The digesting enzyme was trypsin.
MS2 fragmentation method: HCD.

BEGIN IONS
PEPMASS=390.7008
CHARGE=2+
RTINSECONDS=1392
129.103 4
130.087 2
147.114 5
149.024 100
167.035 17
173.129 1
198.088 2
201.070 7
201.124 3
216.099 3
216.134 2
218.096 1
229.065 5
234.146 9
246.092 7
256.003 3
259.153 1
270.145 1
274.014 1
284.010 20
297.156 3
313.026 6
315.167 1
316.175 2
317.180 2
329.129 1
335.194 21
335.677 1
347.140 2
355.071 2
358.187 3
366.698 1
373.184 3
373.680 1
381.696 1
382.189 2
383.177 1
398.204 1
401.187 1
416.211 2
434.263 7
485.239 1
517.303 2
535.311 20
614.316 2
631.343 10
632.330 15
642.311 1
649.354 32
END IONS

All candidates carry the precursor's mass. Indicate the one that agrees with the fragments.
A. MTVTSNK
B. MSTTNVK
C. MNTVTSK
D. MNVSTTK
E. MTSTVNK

MNTVTSK, choice C. Matched b and y ions by option: 2 for A, 2 for B, 8 for C, 4 for D and 2 for E.

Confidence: 99%
Marked peaks:
129.103,y1-H2O
130.087,y1-NH3
147.114,y1
173.129,int. TV-CO
198.088,int. NT-H2O
201.124,int. TV
216.099,int. NT
216.134,y2-H2O
218.096,a2
229.065,b2-NH3
234.146,y2
246.092,b2
259.153,y5-H2O++
297.156,int. NTV-H2O
315.167,int. NTV
316.175,y6-H2O++
317.180,y3-H2O
329.129,b3-H2O
335.194,y3
347.140,b3
381.696,parent-H2O++
382.189,parent-NH3++
434.263,y4
517.303,y5-H2O
535.311,y5
631.343,y6-H2O
632.330,y6-NH3
649.354,y6